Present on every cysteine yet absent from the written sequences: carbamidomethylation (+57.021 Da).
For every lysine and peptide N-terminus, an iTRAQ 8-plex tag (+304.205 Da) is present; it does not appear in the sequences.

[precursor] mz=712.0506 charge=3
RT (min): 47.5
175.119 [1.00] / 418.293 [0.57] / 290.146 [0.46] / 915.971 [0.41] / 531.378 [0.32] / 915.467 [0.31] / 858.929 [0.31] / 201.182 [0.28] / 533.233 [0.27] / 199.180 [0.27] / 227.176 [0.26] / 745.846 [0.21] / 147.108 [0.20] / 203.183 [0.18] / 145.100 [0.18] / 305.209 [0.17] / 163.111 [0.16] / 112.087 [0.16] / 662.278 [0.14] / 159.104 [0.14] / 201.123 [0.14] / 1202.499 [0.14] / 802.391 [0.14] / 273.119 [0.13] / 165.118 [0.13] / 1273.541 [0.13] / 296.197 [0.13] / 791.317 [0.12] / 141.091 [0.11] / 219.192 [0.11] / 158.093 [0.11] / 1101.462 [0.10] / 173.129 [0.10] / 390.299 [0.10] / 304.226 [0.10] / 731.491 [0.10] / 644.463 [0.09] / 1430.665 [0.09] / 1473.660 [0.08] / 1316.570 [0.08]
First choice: ILISLATGNREEGGEDR - 0.99
Modifications: only the fixed ones | Precursor error: -1.5 ppm | Bonds covered: 9 of 16
Peak identities: y1 = 175.119, y2 = 290.146, y5 = 533.233, y6 = 662.278, y7 = 791.317, y14(2+) = 745.846, y15(2+) = 802.391, y16(2+) = 858.929, b1 = 418.293, b2 = 531.378, b3 = 644.463, b4 = 731.491, y1-17 = 158.093, y2-17 = 273.119, y10-17 = 1101.462, y11-17 = 1202.499, y12-17 = 1273.541, y14-17 = 1473.660, a1 = 390.299, internal-IS-28 = 173.129, internal-LI-28 = 199.180, internal-IS = 201.123, internal-LI = 227.176, Imm-R-17 = 112.087

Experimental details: Sampled organism(s): Capra hircus. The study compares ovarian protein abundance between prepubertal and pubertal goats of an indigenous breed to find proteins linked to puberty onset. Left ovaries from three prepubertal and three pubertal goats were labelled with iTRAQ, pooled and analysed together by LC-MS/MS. The proteins had been digested by trypsin. For these measurements the instrument was Q Exactive HF.